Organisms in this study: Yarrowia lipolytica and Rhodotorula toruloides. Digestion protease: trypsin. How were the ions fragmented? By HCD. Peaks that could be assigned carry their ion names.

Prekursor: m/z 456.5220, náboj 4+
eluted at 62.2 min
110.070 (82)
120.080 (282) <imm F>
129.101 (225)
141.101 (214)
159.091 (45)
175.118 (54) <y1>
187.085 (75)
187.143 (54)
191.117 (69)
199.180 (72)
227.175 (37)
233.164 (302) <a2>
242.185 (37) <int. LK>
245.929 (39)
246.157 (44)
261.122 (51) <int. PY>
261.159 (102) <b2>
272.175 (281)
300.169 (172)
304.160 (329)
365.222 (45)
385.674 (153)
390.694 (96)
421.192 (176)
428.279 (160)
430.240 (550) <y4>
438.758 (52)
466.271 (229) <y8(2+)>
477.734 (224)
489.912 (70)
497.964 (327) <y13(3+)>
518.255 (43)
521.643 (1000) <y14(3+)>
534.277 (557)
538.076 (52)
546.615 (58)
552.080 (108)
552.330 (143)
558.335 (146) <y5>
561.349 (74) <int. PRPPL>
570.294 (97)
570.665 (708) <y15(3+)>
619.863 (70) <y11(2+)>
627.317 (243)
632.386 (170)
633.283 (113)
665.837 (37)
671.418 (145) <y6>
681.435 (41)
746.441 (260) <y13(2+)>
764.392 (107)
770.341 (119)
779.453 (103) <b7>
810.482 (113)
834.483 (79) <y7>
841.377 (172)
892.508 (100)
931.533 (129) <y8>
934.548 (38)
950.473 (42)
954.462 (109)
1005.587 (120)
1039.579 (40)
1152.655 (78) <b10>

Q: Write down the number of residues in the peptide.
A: 16 amino acid residues.

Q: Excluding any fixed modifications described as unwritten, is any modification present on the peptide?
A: No modifications to list.

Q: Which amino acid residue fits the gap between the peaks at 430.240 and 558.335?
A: Difference 128.095, in line with lysine (K) (residue mass 128.095).

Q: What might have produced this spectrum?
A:
* LFAPRPPLPYLKPTGR (confidence 0.99)

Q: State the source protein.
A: U1 small nuclear ribonucleoprotein 70 kDa (FGENESH: predicted gene_15.42, A0A0K3CR10, Rhodotorula toruloides), residues 14 to 29; the same sequence is also encoded elsewhere (other genes: 2).

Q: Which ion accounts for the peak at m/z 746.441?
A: Identity of m/z 746.441: y13(2+) - the last 13 residues (PRPPLPYLKPTGR), charge 2+.

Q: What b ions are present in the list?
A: b2, b7 and b10.

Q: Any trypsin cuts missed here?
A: No missed sites.